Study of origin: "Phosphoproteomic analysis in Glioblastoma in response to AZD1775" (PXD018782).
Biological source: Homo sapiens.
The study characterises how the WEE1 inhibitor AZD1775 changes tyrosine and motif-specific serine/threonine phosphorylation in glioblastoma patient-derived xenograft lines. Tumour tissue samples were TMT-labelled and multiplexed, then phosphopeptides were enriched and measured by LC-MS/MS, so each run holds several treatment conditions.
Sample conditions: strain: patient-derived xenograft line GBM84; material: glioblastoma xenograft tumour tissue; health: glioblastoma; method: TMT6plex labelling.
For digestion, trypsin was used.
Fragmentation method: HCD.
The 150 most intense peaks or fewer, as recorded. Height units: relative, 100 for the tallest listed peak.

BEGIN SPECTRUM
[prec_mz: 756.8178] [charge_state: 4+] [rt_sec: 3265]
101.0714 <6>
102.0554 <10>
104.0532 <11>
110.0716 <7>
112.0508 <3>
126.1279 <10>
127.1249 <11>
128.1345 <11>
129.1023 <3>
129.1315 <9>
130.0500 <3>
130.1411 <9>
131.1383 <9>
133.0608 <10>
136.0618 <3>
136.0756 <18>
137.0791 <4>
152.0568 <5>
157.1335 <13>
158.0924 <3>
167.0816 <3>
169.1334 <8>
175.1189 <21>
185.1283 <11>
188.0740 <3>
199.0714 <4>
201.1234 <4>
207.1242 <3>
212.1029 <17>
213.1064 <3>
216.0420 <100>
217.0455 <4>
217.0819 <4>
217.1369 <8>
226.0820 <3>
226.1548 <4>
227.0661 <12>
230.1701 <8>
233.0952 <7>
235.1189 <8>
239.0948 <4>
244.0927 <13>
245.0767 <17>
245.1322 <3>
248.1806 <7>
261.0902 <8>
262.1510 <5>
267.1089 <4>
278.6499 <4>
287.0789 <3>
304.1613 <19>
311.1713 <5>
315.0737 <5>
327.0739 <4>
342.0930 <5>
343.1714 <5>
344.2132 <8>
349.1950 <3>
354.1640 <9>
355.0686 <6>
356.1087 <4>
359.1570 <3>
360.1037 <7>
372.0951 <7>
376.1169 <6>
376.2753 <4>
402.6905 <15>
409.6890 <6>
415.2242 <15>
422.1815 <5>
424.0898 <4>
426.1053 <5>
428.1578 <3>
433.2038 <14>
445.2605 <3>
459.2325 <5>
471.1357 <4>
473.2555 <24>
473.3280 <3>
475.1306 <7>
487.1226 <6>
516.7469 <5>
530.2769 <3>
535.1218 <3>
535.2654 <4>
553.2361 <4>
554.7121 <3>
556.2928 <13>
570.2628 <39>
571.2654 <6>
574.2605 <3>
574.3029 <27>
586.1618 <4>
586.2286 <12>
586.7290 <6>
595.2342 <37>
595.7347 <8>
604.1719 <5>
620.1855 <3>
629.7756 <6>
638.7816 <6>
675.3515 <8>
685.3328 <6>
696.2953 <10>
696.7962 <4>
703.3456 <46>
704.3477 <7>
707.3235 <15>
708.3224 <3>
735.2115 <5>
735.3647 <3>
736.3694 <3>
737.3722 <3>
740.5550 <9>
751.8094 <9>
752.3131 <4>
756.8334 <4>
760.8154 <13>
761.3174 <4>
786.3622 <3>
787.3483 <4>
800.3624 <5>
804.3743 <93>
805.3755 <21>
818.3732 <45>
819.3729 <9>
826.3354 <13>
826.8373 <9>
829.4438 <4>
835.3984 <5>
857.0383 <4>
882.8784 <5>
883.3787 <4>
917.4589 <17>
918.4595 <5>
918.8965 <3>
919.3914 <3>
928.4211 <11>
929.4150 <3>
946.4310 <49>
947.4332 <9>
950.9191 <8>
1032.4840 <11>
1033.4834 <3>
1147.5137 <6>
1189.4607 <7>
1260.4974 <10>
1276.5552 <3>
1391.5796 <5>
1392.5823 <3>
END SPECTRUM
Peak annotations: 175.1189 (y1), 304.1613 (y2), 433.2038 (y3), 570.2628 (y4), 707.3235 (y5), 354.1640 (y5^2+), 804.3743 (y6), 402.6905 (y6^2+), 917.4589 (y7), 459.2325 (y7^2+), 1032.4840 (y8), 516.7469 (y8^2+), 1147.5137 (y9), 574.2605 (y9^2+), 1276.5552 (y10), 638.7816 (y10^2+), 1391.5796 (y11), 696.2953 (y11^2+), 760.8154 (y12^2+), 826.3354 (y13^2+), 882.8784 (y14^2+), 344.2132 (b1), 473.2555 (b2), 574.3029 (b3), 703.3456 (b4), 818.3732 (b5), 946.4310 (b6), 1189.4607 (b7), 1260.4974 (b8), 158.0924 (y1-17), 553.2361 (y4-17), 786.3622 (y6-18), 787.3483 (y6-17), 629.7756 (y10-18^2+), 751.8094 (y12-18^2+), 556.2928 (b3-18), 685.3328 (b4-18), 800.3624 (b5-18), 928.4211 (b6-18), 445.2605 (a2), 675.3515 (a4), 157.1335 (internal AL-28), 185.1283 (internal AL), 207.1242 (internal PH-28), 217.0819 (internal ED-28), 217.1369 (internal LM-28), 227.0661 (internal ED-18), 233.0952 (internal ME-28), 235.1189 (internal PH), 244.0927 (internal DQ), 245.0767 (internal ED), 245.1322 (internal LM), 261.0902 (internal ME), 267.1089 (internal HE), 287.0789 (internal Y[+79.9663]A-28), 315.0737 (internal Y[+79.9663]A), 342.0930 (internal DED-18), 360.1037 (internal DED), 372.0951 (internal QY[+79.9663]), 376.1169 (internal MED), 428.1578 (internal Y[+79.9663]AL), 475.1306 (internal DEDD), 487.1226 (internal DQY[+79.9663]), 101.0714 (imm Q), 102.0554 (imm E), 104.0532 (imm M), 110.0716 (imm H), 136.0756 (imm Y), 216.0420 (imm Y(ph)), 230.1701 (intact tag), 126.1279 (reporter), 127.1249 (reporter), 128.1345 (reporter), 129.1315 (reporter), 130.1411 (reporter), 131.1383 (reporter), 137.0791 (imm Y isotope), 217.0455 (imm Y(ph) isotope), 571.2654 (y4 isotope), 696.7962 (y11^2+ isotope), 704.3477 (b4 isotope), 708.3224 (y5 isotope), 752.3131 (y12-18^2+ isotope), 761.3174 (y12^2+ isotope), 805.3755 (y6 isotope), 819.3729 (b5 isotope), 826.8373 (y13^2+ isotope), 883.3787 (y14^2+ isotope), 918.4595 (y7 isotope), 947.4332 (b6 isotope), 1033.4834 (y8 isotope), 1392.5823 (y11 isotope)
First choice: [+229.1629]-NETEDQY[+79.9663]ALMEDEDDLPHHEER
P(correct): 0.99
PTMs: a TMT 6/10/11-plex tag on the N-terminus and phosphorylation on Y7
Matched intensity: 78%
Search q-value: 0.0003
Protein match: Phosphatidylinositol 3-kinase regulatory subunit beta (PIK3R2, O00459)
Location: 599-620
Protein's organism: Homo sapiens
Residues whose order the peaks leave open: none